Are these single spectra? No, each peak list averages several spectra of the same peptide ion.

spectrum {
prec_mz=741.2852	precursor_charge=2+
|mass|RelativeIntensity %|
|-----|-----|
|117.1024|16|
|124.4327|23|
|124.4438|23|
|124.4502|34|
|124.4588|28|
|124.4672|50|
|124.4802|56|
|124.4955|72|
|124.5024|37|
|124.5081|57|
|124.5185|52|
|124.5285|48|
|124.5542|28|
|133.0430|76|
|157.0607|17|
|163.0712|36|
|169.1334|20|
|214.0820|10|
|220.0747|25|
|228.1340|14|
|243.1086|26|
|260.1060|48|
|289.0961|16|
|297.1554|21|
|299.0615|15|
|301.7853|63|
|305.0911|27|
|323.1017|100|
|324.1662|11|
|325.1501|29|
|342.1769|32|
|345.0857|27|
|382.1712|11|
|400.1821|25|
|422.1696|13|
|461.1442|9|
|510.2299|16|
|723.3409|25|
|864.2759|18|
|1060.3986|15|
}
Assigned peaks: 133.04 imm(C(cam)), 163.07 y2, 305.09 y3-H2O, 323.10 y3, 345.09 b3-H2O, 422.17 y4, 864.28 b9, 1060.40 b11
Top hit: DSC(+57.02)QGDSGGPVVC(+57.02)SG (fairly high, 90%)
Residues the ladder does not order: D1-G9, P10-V11, S14-G15

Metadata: The sample analysed here came from Escherichia coli. Spectra were acquired by HCD fragmentation.